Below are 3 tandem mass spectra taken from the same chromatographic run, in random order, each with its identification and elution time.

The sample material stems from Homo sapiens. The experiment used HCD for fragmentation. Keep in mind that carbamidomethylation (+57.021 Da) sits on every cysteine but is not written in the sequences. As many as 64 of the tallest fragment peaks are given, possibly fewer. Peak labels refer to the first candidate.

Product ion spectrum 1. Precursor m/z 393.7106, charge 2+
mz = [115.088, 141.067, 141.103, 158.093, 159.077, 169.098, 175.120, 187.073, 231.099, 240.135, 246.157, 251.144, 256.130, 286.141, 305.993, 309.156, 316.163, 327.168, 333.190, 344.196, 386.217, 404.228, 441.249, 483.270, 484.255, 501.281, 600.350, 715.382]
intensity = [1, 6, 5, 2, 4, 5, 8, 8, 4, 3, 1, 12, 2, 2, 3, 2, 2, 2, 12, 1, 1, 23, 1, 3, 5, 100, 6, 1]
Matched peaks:
141.103	int. PA-CO
158.093	y1-NH3
159.077	a2
169.098	int. PA
175.120	y1
187.073	b2
246.157	y2
251.144	y5^2
256.130	int. PAS
286.141	b3
316.163	y3-NH3
327.168	int. PASA
333.190	y3
386.217	y4-H2O
404.228	y4
483.270	y5-H2O
484.255	y5-NH3
501.281	y5
600.350	y6
715.382	y7
Call: ADVPASAR
Confidence in the match: high, 99%
Other contenders: none close
Retention time: 21.7 min

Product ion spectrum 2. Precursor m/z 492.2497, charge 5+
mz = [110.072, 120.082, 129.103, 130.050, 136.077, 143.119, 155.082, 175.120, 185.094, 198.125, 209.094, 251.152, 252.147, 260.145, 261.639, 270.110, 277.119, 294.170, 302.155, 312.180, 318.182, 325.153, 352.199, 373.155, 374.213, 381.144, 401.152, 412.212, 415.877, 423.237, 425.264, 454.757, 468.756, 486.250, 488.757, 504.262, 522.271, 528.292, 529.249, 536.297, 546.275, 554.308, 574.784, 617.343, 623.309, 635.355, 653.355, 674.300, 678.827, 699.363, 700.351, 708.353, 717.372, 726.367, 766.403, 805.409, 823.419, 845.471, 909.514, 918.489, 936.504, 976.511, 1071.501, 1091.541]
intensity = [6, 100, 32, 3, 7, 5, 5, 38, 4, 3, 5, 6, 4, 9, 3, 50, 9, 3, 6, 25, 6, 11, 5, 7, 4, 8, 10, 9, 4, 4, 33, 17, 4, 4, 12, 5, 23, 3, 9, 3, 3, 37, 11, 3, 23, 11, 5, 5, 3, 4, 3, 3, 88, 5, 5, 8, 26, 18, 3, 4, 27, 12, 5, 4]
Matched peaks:
110.072	H immonium
120.082	F immonium
136.077	Y immonium
155.082	int. PG
175.120	y1
185.094	b2
251.152	int. HL
260.145	int. MK
261.639	b5^2
270.110	int. PGD
277.119	int. FE
294.170	y2-H2O
302.155	int. LMG
312.180	y2
318.182	b6^2
352.199	int. THL
401.152	int. PGDM
412.212	b8^2
415.877	y10^3
423.237	y6^2
425.264	y3
468.756	b9^2
488.757	y7^2
504.262	b5-H2O
522.271	b5
529.249	int. PGDMK
536.297	y4-H2O
546.275	y8^2
554.308	y4
574.784	y9^2
617.343	b6-H2O
623.309	y10^2
635.355	b6
678.827	y11-H2O^2
699.363	y5-H2O
700.351	y5-NH3
717.372	y5
766.403	b7
805.409	b8-H2O
823.419	b8
845.471	y6
918.489	b9-H2O
936.504	b9
976.511	y7
1091.541	y8
Call: PSVTHLMGLFEPGDMKYEIHR
Confidence in the match: high, 99%
Other contenders: none close
Retention time: 58.1 min

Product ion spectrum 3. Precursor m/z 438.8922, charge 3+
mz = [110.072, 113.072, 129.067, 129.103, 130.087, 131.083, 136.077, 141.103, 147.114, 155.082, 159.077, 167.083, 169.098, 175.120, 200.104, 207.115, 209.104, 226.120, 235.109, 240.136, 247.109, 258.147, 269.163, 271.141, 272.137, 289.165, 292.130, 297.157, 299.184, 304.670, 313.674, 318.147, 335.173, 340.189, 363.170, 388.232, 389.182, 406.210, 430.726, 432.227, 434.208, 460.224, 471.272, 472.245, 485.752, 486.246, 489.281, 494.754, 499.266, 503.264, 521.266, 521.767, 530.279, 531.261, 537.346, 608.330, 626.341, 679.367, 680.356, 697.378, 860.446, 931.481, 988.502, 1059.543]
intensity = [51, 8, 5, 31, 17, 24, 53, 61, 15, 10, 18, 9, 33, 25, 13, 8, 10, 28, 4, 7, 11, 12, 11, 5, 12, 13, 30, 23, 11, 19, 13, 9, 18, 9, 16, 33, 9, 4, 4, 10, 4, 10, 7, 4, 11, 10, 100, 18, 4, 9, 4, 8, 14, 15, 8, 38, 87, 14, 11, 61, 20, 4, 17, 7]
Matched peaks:
110.072	H immonium
129.067	int. AG
131.083	a2
136.077	Y immonium
141.103	int. PA-CO
159.077	b2
169.098	int. PA
175.120	y1
200.104	int. AGA
207.115	int. AY-CO
209.104	int. AH
226.120	int. PAG
235.109	int. AY
272.137	y2-NH3
289.165	y2
292.130	int. GAY
297.157	int. PAGA
304.670	y5-H2O^2
313.674	y5^2
340.189	y6-H2O^2
363.170	int. AGAY
388.232	y3
430.726	y7^2
460.224	int. PAGAY
471.272	y4-H2O
485.752	y9-H2O^2
486.246	y9-NH3^2
489.281	y4
494.754	y9^2
521.266	y10-H2O^2
530.279	y10^2
531.261	int. PAGAYA
608.330	y5-H2O
626.341	y5
679.367	y6-H2O
680.356	y6-NH3
697.378	y6
860.446	y7
931.481	y8
988.502	y9
1059.543	y10
Call: ASPAGAYAHTVNR
Confidence in the match: high, 99%
Other contenders: none close
Retention time: 26.3 min